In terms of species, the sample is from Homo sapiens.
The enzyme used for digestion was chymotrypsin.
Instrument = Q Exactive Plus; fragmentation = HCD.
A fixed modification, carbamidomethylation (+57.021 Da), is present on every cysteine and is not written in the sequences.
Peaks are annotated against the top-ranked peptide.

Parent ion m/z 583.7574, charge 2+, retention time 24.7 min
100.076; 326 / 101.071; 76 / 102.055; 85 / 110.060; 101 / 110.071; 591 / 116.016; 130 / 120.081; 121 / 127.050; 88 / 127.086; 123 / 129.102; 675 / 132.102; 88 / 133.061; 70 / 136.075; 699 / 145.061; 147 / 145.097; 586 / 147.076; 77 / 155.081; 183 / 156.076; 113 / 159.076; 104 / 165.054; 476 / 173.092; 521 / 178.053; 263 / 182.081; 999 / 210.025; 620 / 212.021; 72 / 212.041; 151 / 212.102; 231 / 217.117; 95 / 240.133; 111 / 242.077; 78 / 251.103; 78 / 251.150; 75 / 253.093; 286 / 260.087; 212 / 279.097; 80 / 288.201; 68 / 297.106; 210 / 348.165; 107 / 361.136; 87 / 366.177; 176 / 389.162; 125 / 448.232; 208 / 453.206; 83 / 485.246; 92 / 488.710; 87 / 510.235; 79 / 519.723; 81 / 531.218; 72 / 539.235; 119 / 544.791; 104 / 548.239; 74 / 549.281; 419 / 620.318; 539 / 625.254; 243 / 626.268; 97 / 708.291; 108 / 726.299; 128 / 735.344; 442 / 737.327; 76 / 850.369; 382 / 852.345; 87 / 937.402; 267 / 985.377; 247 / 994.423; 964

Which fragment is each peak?
132.102 y_1 | 288.201 y_2 | 448.232 y_3 | 549.281 y_4 | 620.318 y_5 | 735.344 y_6 | 850.369 y_7 | 937.402 y_8 | 994.423 y_9 | 548.239 y_10++ | 173.092 b_2 | 488.710 y_9-H2O++ | 539.235 y_10-H2O++ | 155.081 b_2-H2O | 212.102 b_3-H2O | 145.097 a_2 | 242.077 internal GSD-H2O | 260.087 internal GSD | 361.136 internal TGSD

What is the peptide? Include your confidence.
ATGSDDATCRL (0.99)
Probably mixed in: HDISGDTSGDY, charge 2, m/z 583.73; its peaks: 182.081 y_1 | 253.093 b_2 | 297.106 y_2 | 366.177 b_3 | 453.206 b_4 | 625.254 b_6 | 726.299 b_7 | 985.377 b_10